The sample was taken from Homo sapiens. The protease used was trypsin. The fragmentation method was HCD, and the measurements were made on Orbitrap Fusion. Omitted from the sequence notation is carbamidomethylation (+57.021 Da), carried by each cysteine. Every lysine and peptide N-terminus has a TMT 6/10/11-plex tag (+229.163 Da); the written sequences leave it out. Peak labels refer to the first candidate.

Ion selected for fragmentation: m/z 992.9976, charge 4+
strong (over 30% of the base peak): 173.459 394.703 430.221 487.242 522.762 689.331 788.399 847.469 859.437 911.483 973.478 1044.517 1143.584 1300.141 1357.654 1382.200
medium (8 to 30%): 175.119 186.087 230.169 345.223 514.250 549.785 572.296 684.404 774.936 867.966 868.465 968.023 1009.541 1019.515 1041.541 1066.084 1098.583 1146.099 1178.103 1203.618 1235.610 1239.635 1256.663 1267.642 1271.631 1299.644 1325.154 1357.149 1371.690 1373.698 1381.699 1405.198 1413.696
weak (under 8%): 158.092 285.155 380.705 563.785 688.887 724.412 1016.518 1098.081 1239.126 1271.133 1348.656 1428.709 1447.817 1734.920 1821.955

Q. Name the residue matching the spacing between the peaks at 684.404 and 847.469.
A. Peak-to-peak difference 163.065; matches tyrosine (Y), residue mass 163.063.

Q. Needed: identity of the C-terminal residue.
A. Arginine [R].

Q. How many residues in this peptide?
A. It contains 34 residues.

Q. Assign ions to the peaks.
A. 175.119 y1; 345.223 y3; 684.404 y6; 847.469 y7; 1019.515 y9; 688.887 y10++; 1447.817 y11; 724.412 y11++; 774.936 y12++; 1734.920 y14; 867.966 y14++; 1821.955 y15; 911.483 y15++; 968.023 y16++; 1041.541 y17++; 1098.081 y18++; 1178.103 y19++; 1235.610 y20++; 1271.133 y21++; 1299.644 y22++; 1357.149 y23++; 1413.696 y24++; 689.331 b5; 788.399 b6; 859.437 b7; 973.478 b8; 1044.517 b9; 1143.584 b10; 1256.663 b11; 1371.690 b12; 1428.709 b13; 158.092 y1-NH3; 1009.541 y17-CH4SO++; 1066.084 y18-CH4SO++; 1146.099 y19-CH4SO++; 1203.618 y20-CH4SO++; 1239.126 y21-CH4SO++; 1267.642 y22-CH4SO++; 1325.154 y23-CH4SO++; 1381.699 y24-CH4SO++; 1239.635 b11-NH3; 1016.518 a9; 186.087 int AN; 285.155 int VAN; 230.169 intact tag; 868.465 y14++ isotope; 1098.583 y18++ isotope; 1271.631 y21++ isotope; 1300.141 y22++ isotope; 1357.654 y23++ isotope; 1382.200 y24-CH4SO++ isotope

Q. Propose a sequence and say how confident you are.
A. AEGSDVANAVLDGADCIM[Oxidation]LSGETAKGDYPLEAVR 99%

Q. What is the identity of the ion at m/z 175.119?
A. The identity of the m/z 175.119 peak is y1: the last residue (R), charge 1+.

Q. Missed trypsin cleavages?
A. The peptide has 1, after K25.

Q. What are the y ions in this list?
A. y1, y3, y6, y7, y9, y10, y11, y12, y14, y15, y16, y17, y18, y19, y20, y21, y22, y23 and y24.